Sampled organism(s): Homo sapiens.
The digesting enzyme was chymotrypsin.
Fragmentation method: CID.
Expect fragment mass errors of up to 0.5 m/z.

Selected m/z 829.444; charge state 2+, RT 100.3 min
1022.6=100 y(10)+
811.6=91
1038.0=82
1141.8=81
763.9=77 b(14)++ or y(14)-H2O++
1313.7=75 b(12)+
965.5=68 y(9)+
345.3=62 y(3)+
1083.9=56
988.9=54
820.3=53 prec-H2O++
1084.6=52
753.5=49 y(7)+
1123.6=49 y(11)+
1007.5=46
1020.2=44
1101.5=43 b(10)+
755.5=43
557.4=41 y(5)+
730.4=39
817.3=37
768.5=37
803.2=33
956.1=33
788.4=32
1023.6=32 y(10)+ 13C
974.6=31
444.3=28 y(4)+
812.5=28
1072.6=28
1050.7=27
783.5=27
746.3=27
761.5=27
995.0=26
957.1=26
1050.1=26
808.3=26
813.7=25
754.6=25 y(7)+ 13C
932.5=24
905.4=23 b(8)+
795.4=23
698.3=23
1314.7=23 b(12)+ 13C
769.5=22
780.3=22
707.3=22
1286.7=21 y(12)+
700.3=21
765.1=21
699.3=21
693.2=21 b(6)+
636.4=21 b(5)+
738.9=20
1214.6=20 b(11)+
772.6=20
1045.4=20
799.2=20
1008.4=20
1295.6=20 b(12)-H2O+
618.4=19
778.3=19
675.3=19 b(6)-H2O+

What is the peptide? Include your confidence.
IEEYTGPDPVLVGRL
Confidence in the match: very strong

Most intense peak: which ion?
The m/z 1022.6 peak is y(10)+, meaning the last 10 residues (GPDPVLVGRL), charge 1+.